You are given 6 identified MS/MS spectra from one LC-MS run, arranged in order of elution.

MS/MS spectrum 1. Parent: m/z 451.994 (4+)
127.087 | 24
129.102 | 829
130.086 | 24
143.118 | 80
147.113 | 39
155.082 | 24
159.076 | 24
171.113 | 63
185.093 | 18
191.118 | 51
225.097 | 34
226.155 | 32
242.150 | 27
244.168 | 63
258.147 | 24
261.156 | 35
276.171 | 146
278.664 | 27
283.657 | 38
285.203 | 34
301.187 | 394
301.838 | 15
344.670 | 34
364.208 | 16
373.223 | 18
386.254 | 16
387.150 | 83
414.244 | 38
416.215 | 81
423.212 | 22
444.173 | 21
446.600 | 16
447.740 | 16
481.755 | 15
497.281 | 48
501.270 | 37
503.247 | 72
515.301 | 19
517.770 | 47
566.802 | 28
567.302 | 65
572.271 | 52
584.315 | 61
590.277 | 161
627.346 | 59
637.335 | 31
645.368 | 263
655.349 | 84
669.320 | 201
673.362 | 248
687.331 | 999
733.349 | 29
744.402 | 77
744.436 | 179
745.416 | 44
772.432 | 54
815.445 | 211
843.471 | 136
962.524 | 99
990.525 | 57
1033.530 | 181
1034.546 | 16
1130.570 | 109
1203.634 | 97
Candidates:
1) KRPGTTTTTTSATGPTAR - 0.90
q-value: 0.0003
Organism: Sordaria macrospora
Peak labels:
127.087 | 24 ?
129.102 | 829 ?
130.086 | 24 ?
143.118 | 80 ?
147.113 | 39 ?
155.082 | 24 ?
159.076 | 24 ?
171.113 | 63 ?
185.093 | 18 ?
191.118 | 51 ?
225.097 | 34 ?
226.155 | 32 ?
242.150 | 27 ?
244.168 | 63 ?
258.147 | 24 ?
261.156 | 35 ?
276.171 | 146 ?
278.664 | 27 ?
283.657 | 38 ?
285.203 | 34 b2
301.187 | 394 ?
301.838 | 15 ?
344.670 | 34 ?
364.208 | 16 ?
373.223 | 18 ?
386.254 | 16 ?
387.150 | 83 ?
414.244 | 38 ?
416.215 | 81 ?
423.212 | 22 ?
444.173 | 21 ?
446.600 | 16 ?
447.740 | 16 precursor-NH3^4
481.755 | 15 y10^2
497.281 | 48 ?
501.270 | 37 y5
503.247 | 72 ?
515.301 | 19 ?
517.770 | 47 ?
566.802 | 28 b11^2
567.302 | 65 ?
572.271 | 52 ?
584.315 | 61 y6-H2O
590.277 | 161 ?
627.346 | 59 ?
637.335 | 31 ?
645.368 | 263 ?
655.349 | 84 y7-H2O
669.320 | 201 ?
673.362 | 248 y7
687.331 | 999 ?
733.349 | 29 ?
744.402 | 77 ?
744.436 | 179 ?
745.416 | 44 ?
772.432 | 54 ?
815.445 | 211 ?
843.471 | 136 b8
962.524 | 99 ?
990.525 | 57 ?
1033.530 | 181 ?
1034.546 | 16 ?
1130.570 | 109 ?
1203.634 | 97 b12

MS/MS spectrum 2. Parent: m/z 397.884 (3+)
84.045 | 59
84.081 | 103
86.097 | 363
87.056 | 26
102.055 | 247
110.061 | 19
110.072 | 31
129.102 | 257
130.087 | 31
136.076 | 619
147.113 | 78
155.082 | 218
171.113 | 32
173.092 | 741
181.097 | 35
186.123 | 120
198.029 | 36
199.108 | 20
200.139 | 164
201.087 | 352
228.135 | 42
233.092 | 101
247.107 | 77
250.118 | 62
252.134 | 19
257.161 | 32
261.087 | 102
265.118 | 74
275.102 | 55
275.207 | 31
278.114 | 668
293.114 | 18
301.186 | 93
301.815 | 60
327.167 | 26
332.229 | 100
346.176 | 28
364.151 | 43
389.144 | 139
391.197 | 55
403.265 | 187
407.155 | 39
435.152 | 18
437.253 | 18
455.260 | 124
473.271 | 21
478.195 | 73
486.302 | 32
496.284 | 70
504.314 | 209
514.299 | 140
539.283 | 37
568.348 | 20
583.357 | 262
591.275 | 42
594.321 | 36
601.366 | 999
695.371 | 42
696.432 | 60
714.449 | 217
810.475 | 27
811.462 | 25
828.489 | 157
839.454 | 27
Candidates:
1) AEYNLPTAGKK - 0.99
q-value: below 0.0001
Organism: Sordaria macrospora
Peak labels:
84.045 | 59 immonium E-H2O
84.081 | 103 immonium K-NH3
86.097 | 363 immonium L/I
87.056 | 26 immonium N
102.055 | 247 immonium E
110.061 | 19 ?
110.072 | 31 ?
129.102 | 257 y1-H2O
130.087 | 31 y1-NH3
136.076 | 619 immonium Y
147.113 | 78 y1
155.082 | 218 ?
171.113 | 32 internal PT-CO
173.092 | 741 a2
181.097 | 35 internal PT-H2O
186.123 | 120 internal GK
198.029 | 36 ?
199.108 | 20 internal PT
200.139 | 164 internal NL-CO
201.087 | 352 b2
228.135 | 42 internal NL
233.092 | 101 ?
247.107 | 77 ?
250.118 | 62 internal YN-CO
252.134 | 19 ?
257.161 | 32 internal AGK
261.087 | 102 ?
265.118 | 74 internal EY-CO
275.102 | 55 internal EY-H2O
275.207 | 31 y2
278.114 | 668 internal YN
293.114 | 18 internal EY
301.186 | 93 y6^2
301.815 | 60 ?
327.167 | 26 internal PTAG
332.229 | 100 y3
346.176 | 28 ?
364.151 | 43 b3
389.144 | 139 internal EYN-H2O
391.197 | 55 internal YNL
403.265 | 187 y4
407.155 | 39 internal EYN
435.152 | 18 ?
437.253 | 18 ?
455.260 | 124 internal PTAGK
473.271 | 21 ?
478.195 | 73 b4
486.302 | 32 y5-H2O
496.284 | 70 y9^2
504.314 | 209 y5
514.299 | 140 ?
539.283 | 37 ?
568.348 | 20 ?
583.357 | 262 y6-H2O
591.275 | 42 b5
594.321 | 36 ?
601.366 | 999 y6
695.371 | 42 ?
696.432 | 60 ?
714.449 | 217 y7
810.475 | 27 y8-H2O
811.462 | 25 y8-NH3
828.489 | 157 y8
839.454 | 27 ?

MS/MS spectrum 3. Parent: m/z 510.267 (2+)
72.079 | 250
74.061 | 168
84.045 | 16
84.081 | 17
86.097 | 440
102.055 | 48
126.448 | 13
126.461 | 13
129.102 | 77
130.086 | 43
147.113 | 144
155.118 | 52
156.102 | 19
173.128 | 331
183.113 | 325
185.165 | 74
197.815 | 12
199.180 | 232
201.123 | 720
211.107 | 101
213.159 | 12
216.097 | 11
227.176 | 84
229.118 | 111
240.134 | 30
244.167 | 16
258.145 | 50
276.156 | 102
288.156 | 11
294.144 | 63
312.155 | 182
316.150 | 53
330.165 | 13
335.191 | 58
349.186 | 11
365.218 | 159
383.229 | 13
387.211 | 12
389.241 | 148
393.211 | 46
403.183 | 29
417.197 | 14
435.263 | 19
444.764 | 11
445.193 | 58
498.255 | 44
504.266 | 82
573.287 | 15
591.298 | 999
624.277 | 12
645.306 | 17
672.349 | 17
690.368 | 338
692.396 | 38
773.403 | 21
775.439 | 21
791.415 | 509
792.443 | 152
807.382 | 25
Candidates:
1) EVTVSDLEK - 0.99
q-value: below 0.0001
Organism: Sordaria macrospora
Peak labels:
72.079 | 250 immonium V
74.061 | 168 immonium T
84.045 | 16 immonium E-H2O
84.081 | 17 immonium K-NH3
86.097 | 440 immonium L/I
102.055 | 48 a1
126.448 | 13 ?
126.461 | 13 ?
129.102 | 77 y1-H2O
130.086 | 43 y1-NH3
147.113 | 144 y1
155.118 | 52 ?
156.102 | 19 ?
173.128 | 331 ?
183.113 | 325 ?
185.165 | 74 ?
197.815 | 12 ?
199.180 | 232 ?
201.123 | 720 a2
211.107 | 101 b2-H2O
213.159 | 12 ?
216.097 | 11 ?
227.176 | 84 ?
229.118 | 111 b2
240.134 | 30 ?
244.167 | 16 ?
258.145 | 50 y2-H2O
276.156 | 102 y2
288.156 | 11 internal TVS
294.144 | 63 ?
312.155 | 182 b3-H2O
316.150 | 53 internal SDL
330.165 | 13 b3
335.191 | 58 ?
349.186 | 11 ?
365.218 | 159 ?
383.229 | 13 ?
387.211 | 12 ?
389.241 | 148 y3
393.211 | 46 ?
403.183 | 29 internal TVSD
417.197 | 14 ?
435.263 | 19 ?
444.764 | 11 ?
445.193 | 58 internal SDLE
498.255 | 44 b5-H2O
504.266 | 82 y4
573.287 | 15 y5-H2O
591.298 | 999 y5
624.277 | 12 ?
645.306 | 17 ?
672.349 | 17 y6-H2O
690.368 | 338 y6
692.396 | 38 ?
773.403 | 21 y7-H2O
775.439 | 21 ?
791.415 | 509 y7
792.443 | 152 ?
807.382 | 25 ?

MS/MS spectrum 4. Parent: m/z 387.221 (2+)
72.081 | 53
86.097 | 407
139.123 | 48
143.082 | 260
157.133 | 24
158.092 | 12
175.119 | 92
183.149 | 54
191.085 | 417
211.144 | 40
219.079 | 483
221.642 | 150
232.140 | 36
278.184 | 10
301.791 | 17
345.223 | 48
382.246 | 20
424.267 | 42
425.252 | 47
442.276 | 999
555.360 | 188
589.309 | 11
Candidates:
1) SMIPLGR - 0.99
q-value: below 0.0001
Organism: Sordaria macrospora
Peak labels:
72.081 | 53 ?
86.097 | 407 immonium L/I
139.123 | 48 ?
143.082 | 260 ?
157.133 | 24 ?
158.092 | 12 y1-NH3
175.119 | 92 y1
183.149 | 54 internal IP-CO
191.085 | 417 a2
211.144 | 40 internal IP
219.079 | 483 b2
221.642 | 150 y4^2
232.140 | 36 y2
278.184 | 10 y5^2
301.791 | 17 ?
345.223 | 48 y3
382.246 | 20 ?
424.267 | 42 y4-H2O
425.252 | 47 y4-NH3
442.276 | 999 y4
555.360 | 188 y5
589.309 | 11 ?

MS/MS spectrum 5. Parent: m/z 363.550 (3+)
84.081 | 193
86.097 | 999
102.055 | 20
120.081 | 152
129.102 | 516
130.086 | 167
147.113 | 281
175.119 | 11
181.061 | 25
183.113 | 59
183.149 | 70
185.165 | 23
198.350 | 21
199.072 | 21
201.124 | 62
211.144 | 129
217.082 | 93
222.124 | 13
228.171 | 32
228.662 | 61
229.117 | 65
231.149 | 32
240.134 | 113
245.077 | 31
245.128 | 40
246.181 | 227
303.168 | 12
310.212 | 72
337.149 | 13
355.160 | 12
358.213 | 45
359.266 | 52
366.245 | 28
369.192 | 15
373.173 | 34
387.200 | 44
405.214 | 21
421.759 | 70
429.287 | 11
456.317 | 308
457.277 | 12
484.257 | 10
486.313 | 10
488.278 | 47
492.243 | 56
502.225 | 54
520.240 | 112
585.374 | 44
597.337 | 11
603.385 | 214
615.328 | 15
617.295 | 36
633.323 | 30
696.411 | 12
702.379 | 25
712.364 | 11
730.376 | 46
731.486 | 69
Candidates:
1) LDEKFPIVK - 0.99
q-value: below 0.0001
Organism: Sordaria macrospora
Peak labels:
84.081 | 193 immonium K-NH3
86.097 | 999 immonium L/I
102.055 | 20 immonium E
120.081 | 152 immonium F
129.102 | 516 y1-H2O
130.086 | 167 y1-NH3
147.113 | 281 y1
175.119 | 11 ?
181.061 | 25 ?
183.113 | 59 ?
183.149 | 70 internal PI-CO
185.165 | 23 ?
198.350 | 21 ?
199.072 | 21 ?
201.124 | 62 a2
211.144 | 129 internal PI
217.082 | 93 internal DE-CO
222.124 | 13 ?
228.171 | 32 y2-H2O
228.662 | 61 y4^2
229.117 | 65 b2
231.149 | 32 ?
240.134 | 113 ?
245.077 | 31 internal DE
245.128 | 40 internal FP
246.181 | 227 y2
303.168 | 12 ?
310.212 | 72 internal PIV
337.149 | 13 ?
355.160 | 12 internal DEK-H2O
358.213 | 45 internal FPI
359.266 | 52 y3
366.245 | 28 y6^2
369.192 | 15 ?
373.173 | 34 internal DEK
387.200 | 44 internal EKF-H2O
405.214 | 21 internal EKF
421.759 | 70 y7-H2O^2
429.287 | 11 ?
456.317 | 308 y4
457.277 | 12 internal FPIV
484.257 | 10 ?
486.313 | 10 ?
488.278 | 47 y8^2
492.243 | 56 ?
502.225 | 54 ?
520.240 | 112 internal DEKF
585.374 | 44 ?
597.337 | 11 ?
603.385 | 214 y5
615.328 | 15 ?
617.295 | 36 ?
633.323 | 30 b5
696.411 | 12 ?
702.379 | 25 a6
712.364 | 11 b6-H2O
730.376 | 46 b6
731.486 | 69 y6

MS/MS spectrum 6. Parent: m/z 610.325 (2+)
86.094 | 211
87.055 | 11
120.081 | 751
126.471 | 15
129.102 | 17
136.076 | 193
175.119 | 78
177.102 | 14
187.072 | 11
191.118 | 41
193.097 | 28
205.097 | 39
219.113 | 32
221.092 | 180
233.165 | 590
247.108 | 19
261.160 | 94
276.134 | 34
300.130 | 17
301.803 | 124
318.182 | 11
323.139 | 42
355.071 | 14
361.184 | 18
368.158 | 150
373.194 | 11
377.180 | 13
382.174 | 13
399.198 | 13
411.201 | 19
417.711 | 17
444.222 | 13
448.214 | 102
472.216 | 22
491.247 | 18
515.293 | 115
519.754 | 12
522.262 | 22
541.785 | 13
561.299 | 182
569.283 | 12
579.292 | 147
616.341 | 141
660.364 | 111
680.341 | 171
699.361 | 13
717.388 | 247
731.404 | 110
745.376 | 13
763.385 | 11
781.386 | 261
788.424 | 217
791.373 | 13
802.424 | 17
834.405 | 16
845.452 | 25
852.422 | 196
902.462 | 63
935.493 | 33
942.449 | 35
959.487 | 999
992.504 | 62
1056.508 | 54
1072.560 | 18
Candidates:
1) FIGGNAVISGER - 0.99
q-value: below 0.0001
Organism: Sordaria macrospora
Peak labels:
86.094 | 211 immonium L/I
87.055 | 11 immonium N
120.081 | 751 immonium F
126.471 | 15 ?
129.102 | 17 ?
136.076 | 193 ?
175.119 | 78 y1
177.102 | 14 ?
187.072 | 11 internal GE
191.118 | 41 ?
193.097 | 28 ?
205.097 | 39 ?
219.113 | 32 ?
221.092 | 180 ?
233.165 | 590 a2
247.108 | 19 ?
261.160 | 94 b2
276.134 | 34 ?
300.130 | 17 internal GGNA
301.803 | 124 ?
318.182 | 11 b3
323.139 | 42 ?
355.071 | 14 ?
361.184 | 18 y3
368.158 | 150 ?
373.194 | 11 ?
377.180 | 13 ?
382.174 | 13 ?
399.198 | 13 ?
411.201 | 19 ?
417.711 | 17 ?
444.222 | 13 ?
448.214 | 102 y4
472.216 | 22 b5-NH3
491.247 | 18 ?
515.293 | 115 ?
519.754 | 12 ?
522.262 | 22 ?
541.785 | 13 ?
561.299 | 182 y5
569.283 | 12 ?
579.292 | 147 ?
616.341 | 141 ?
660.364 | 111 y6
680.341 | 171 ?
699.361 | 13 ?
717.388 | 247 ?
731.404 | 110 y7
745.376 | 13 ?
763.385 | 11 ?
781.386 | 261 ?
788.424 | 217 ?
791.373 | 13 ?
802.424 | 17 ?
834.405 | 16 ?
845.452 | 25 y8
852.422 | 196 ?
902.462 | 63 y9
935.493 | 33 ?
942.449 | 35 y10-NH3
959.487 | 999 y10
992.504 | 62 ?
1056.508 | 54 ?
1072.560 | 18 y11
Looks chimeric with: YGFATTGSLM(+15.99)R, 2+, precursor 610.29. Ions: b2 at 221.092, b3 at 368.158, y5 at 579.292, y6 at 680.341, y7 at 781.386, y8 at 852.422, y10 at 1056.508

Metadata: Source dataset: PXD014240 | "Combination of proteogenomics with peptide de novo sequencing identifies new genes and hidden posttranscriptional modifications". The specimen is from Sordaria macrospora. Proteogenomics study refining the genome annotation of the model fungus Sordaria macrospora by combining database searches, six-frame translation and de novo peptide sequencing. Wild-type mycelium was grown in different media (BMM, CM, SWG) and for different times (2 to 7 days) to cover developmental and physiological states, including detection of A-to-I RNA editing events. Experimental condition: strain: R19027 (wild type); genotype: wild type; genome: PRJNA391581; material: mycelium; time: 7 days; medium: BMM liquid medium; method: trypsin digestion, pH 8. The sample was digested using trypsin.